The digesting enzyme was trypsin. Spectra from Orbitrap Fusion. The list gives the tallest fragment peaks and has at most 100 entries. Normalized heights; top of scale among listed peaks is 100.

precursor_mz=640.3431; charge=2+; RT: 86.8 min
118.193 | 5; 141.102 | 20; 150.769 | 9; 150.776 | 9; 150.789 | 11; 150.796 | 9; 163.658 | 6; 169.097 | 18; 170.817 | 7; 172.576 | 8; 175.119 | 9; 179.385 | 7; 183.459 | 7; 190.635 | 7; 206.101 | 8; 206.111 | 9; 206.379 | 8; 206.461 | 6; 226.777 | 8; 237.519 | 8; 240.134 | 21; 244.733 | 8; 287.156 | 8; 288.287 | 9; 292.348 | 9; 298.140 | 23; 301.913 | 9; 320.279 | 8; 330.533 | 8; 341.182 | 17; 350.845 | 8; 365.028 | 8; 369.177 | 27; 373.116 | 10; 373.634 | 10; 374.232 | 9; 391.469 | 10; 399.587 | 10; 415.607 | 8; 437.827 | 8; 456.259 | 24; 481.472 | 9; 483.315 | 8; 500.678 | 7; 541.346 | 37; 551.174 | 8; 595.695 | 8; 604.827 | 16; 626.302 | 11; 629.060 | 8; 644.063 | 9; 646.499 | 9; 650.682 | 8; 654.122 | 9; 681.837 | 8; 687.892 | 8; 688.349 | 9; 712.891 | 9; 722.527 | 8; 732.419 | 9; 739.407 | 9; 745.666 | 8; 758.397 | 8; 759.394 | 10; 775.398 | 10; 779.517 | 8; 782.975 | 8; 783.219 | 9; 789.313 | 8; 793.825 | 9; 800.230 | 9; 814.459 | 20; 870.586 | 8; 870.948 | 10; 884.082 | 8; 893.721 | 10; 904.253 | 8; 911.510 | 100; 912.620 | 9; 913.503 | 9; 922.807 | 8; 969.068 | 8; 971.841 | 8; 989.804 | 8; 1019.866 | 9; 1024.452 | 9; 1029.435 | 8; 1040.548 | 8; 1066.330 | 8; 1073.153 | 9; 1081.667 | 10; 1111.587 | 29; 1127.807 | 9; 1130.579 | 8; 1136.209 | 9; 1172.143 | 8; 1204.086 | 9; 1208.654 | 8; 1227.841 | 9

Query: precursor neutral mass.
Subtract 1.00728 from the m/z and multiply the result by 2: 1278.672 Da.

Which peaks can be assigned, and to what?
mz,ion
175.119,y1 +R
541.346,y5
814.459,y7 +SW
911.510,y8 +P
456.259,y8(2+)
1040.548,y9 +E
1111.587,y10 +A
604.827,y11(2+) +P
169.097,b2 +AP
240.134,b3 +A
369.177,b4 +E
141.102,a2
341.182,a4
298.140,internal PAE

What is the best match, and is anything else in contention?
APAEPSWPGVLR [near certain]

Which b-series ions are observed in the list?
b2, b3 and b4.